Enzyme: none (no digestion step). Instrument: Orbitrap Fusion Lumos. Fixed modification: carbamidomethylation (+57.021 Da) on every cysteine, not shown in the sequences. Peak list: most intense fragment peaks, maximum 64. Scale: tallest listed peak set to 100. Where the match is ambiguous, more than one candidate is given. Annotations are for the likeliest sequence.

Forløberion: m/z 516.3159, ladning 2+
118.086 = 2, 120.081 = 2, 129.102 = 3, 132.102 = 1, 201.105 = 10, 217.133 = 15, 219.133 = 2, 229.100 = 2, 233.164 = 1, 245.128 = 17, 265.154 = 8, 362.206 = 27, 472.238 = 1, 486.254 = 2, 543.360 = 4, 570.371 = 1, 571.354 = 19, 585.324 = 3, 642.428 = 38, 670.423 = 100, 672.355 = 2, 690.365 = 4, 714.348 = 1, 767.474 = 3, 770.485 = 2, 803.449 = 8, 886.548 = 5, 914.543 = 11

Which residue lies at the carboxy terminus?
It is valine (V).

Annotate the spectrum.
670.423: b6, 642.428: a6, 362.206: y3, 571.354: b5, 245.128: int PF, 217.133: int PF-CO, 914.543: b8, 265.154: y2, 886.548: a8, 543.360: a5, 767.474: b7, 118.086: y1, 120.081: imm. F

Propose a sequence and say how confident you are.
RLTSLVPFV
Confidence in the match: confident, 99%

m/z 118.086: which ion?
m/z 118.086 is identified as y1, representing the last residue (V), charge 1+.

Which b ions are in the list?
b5, b6, b7 and b8.

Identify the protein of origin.
Eukaryotic translation initiation factor 3 subunit A (EIF3A, Q14152, Homo sapiens), residues 454 to 462.

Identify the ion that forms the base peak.
At m/z 670.423 the ion is b6, which denotes the first 6 residues (RLTSLV), charge 1+.